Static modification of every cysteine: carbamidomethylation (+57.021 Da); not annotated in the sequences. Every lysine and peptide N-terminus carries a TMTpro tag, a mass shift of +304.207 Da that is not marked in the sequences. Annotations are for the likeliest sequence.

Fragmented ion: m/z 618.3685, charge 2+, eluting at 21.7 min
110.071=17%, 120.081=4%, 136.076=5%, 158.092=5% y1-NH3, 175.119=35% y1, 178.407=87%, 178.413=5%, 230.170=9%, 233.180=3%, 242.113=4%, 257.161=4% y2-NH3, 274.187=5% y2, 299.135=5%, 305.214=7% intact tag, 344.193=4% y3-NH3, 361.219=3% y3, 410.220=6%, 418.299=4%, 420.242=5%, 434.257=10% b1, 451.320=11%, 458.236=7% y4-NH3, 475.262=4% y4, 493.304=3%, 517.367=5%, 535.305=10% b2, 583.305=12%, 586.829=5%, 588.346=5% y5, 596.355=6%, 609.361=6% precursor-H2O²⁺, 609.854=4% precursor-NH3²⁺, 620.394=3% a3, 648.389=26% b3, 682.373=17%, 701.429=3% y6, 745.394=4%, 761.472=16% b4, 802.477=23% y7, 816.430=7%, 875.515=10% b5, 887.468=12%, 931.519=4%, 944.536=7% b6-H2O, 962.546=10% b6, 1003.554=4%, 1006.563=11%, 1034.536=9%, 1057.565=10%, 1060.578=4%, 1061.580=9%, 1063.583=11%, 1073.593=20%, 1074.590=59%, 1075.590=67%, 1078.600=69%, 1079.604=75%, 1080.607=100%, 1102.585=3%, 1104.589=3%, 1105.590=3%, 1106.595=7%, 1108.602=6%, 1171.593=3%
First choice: ETILNSVR (prob. 0.99)
Mods: only the fixed ones
Chemical formula: C47[13C]7H95N13[15N]2O17
Calculated monoisotopic mass: 1234.7206 Da
Error: +1.5 ppm
Share of listed intensity explained: 23%
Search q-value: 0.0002
From protein: Ribosome-releasing factor 2, mitochondrial (GFM2, Q969S9)
Species: Homo sapiens
Measured neutral mass: 1234.722 Da
Residues the ladder does not order: none

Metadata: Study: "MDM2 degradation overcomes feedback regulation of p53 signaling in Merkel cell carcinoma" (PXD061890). The sample under study is from Homo sapiens. Digestion of the proteins employed trypsin. Fragmentation was carried out by HCD, with Orbitrap Fusion Lumos as the instrument.